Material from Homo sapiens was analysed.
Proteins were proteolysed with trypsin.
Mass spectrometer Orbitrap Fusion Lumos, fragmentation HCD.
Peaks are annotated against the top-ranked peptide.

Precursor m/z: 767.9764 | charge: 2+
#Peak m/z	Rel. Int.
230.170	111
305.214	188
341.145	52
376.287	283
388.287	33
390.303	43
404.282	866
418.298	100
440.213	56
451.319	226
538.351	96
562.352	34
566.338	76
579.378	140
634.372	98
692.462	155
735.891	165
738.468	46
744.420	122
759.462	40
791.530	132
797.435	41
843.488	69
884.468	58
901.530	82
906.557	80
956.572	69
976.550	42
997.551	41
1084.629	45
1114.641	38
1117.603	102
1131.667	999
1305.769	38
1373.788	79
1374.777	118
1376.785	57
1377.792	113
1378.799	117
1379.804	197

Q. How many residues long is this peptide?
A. Residue count: 8.

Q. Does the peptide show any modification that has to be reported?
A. Yes, this peptide carries a TMTpro tag on the N-terminus and a TMTpro tag on K8.

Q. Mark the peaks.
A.
mz,ion
451.32,y1
579.38,y2
692.46,y3
791.53,y4
906.56,y5
1131.67,y7
566.34,y7^2+
404.28,b1
744.42,b4
843.49,b5
956.57,b6
1084.63,b7
562.35,y2-NH3
1114.64,y7-NH3
376.29,a1
759.46,p-NH3^2+
341.15,PQD internal
440.21,PQDV internal
305.21,tag ion

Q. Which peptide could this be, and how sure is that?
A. [TMTpro]-VPQDVLQK[TMTpro] - firm

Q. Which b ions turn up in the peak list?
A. b1, b4, b5, b6 and b7.